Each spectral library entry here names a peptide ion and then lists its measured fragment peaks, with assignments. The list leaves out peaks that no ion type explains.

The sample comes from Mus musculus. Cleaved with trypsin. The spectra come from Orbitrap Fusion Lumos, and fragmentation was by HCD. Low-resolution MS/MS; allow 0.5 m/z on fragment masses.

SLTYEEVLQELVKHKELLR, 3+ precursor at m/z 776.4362
136.1 822 [imm(Y)]
173.1 6493 [a2]
175.1 1869 [y1]
201.2 3850 [b2]
284.2 1096 [b3-H2O]
302.2 1572 [b3]
578.9 1366 [y14^3]
644.5 907 [b11-H2O^2]
697.2 1487 [y11^2]
710.2 3801 [y17^3]
753.6 2993 [y12^2]
770.5 2929 [prec-H2O^3]
803.1 2433 [y13^2]
867.7 6581 [y14^2]
932.3 6650 [y15^2]
1013.7 7802 [y16^2]
1064.3 9999 [y17^2]
Confidence: 0.99

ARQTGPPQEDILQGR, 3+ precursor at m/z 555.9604
214.2 2909 [y2-H2O]
232.1 3125 [y2]
306.2 5276 [b6^2]
354.9 5166 [b7^2]
360.1 4117 [y3]
418.8 4932 [b8^2]
473.2 6635 [y4]
514.4 9999 [b5]
549.9 5378 [prec-H2O^3]
701.3 4772 [y6]
719.7 2397 [y13^2]
830.5 5817 [y7]
958.5 2349 [y8]
1055.5 2289 [y9]
Confidence: 0.99

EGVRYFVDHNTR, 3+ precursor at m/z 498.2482
120.3 2599 [imm(F)]
175.0 2159 [y1]
264.3 5202 [y4^2]
321.8 1776 [y5^2]
390.3 2042 [y3]
492.3 9999 [prec-H2O^3]
527.2 2560 [y4]
642.2 5111 [y5]
643.3 2133 [y5 iso1]
682.8 2966 [y11^2]
752.5 2090 [b6]
966.5 2252 [b8]
Confidence: 0.99

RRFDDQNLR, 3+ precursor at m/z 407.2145
129.1 2516 [a1]
157.1 1996 [y1-H2O or b2^2]
175.1 3695 [y1]
288.2 9999 [y2 or b4^2]
345.8 9703 [b5^2]
401.4 3293 [prec-H2O^3]
402.2 3148 [y3]
409.7 1829 [b6^2]
466.9 4799 [b7^2]
513.3 1478 [y4-NH3]
523.3 1426 [b8^2 or y8-H2O^2]
530.3 5393 [y4]
532.3 2574 [y8^2]
645.3 2300 [y5]
646.4 1211 [y5 iso1]
673.3 973 [b5-NH3]
690.3 703 [b5]
742.3 222 [y6-H2O]
743.4 318 [y6-NH3]
907.4 380 [y7]
Confidence: 0.99